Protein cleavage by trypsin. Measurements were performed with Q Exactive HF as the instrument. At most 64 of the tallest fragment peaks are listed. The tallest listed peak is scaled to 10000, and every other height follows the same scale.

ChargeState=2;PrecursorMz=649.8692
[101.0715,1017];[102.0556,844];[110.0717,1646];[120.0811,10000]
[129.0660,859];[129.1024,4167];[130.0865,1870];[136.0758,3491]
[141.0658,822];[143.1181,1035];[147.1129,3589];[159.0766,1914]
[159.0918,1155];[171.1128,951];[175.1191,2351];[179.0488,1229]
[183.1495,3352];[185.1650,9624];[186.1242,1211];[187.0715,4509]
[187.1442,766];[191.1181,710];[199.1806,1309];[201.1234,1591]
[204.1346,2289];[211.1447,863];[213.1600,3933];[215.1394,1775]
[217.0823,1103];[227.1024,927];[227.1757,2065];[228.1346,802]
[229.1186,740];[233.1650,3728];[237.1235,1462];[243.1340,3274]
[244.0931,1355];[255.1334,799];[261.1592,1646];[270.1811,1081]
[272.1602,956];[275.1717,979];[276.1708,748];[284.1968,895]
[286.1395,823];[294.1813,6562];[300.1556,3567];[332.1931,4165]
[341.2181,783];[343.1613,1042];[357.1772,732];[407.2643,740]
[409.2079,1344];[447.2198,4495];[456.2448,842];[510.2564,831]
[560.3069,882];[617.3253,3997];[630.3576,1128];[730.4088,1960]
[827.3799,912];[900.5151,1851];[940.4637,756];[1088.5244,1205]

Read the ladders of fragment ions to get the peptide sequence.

Precursor m/z = 649.8692, charge = 2+, neutral mass = 1297.724 Da.

From the C-terminus, the y series, with water plus one proton (19.018) as its origin:
y1 147.1129: +128.0951 = K
y2 204.1346: +57.0217 = G
y3 275.1717: +71.0371 = A
y4 332.1931: +57.0214 = G
y5 447.2198: +115.0267 = a mass that would fit D
y6 560.3069: +113.0871 = L/I
y7 617.3253: +57.0184 = G
y8 730.4088: +113.0835 = L/I
y10 900.5151: +170.1063 = a gap that could be A + V, or G + L/I
Remainder from the last y ion to MH+: 398.22 = a gap, left open

The b series goes from the N-terminus, and its starting value is a proton (1.007):
b? 187.0715: +186.0642 = a gap that could be W, or A + D, or E + G
b? 300.1556: +113.0841 = L/I
b? 456.2448: +156.0892 = a gap that could be R, or G + V

Between the cleavages of b 300.1556 and y 900.5151, by the precursor mass: 99.07 = V
Between the cleavages of b 456.2448 and y 900.5151, by the precursor mass: 57.02 = G
Between the cleavages of b 456.2448 and y 730.4088, by the precursor mass: 113.08 = L/I

Putting the steps together: [186.0642]LVGLLGL[115.0267]GAGK. This is not a full sequence. Each L may be isoleucine.

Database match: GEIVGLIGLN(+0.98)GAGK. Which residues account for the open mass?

Gap 186.0642 -> GE (186.064)
Gap 115.0267 -> N(+0.98) (115.027)
The whole peptide comes to 1297.724 Da, against 1297.724 measured.

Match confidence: 99%
Fragment assignments:
Imm-E: 102.0556
y1-H2O: 129.1024
y1-NH3: 130.0865
y1: 147.1129
a2: 159.0766
y2-H2O: 186.1242
b2: 187.0715
y2: 204.1346
internal N(+0.98)GA: 244.0931
internal IVG: 270.1811
a3: 272.1602
y3: 275.1717
internal GLI: 284.1968
internal GLN(+0.98): 286.1395
b3: 300.1556
y4: 332.1931
internal GLIG: 341.2181
internal GLN(+0.98)G: 343.1613
internal LN(+0.98)GA: 357.1772
y5: 447.2198
b5: 456.2448
y6: 560.3069
y7: 617.3253
y8: 730.4088
y10: 900.5151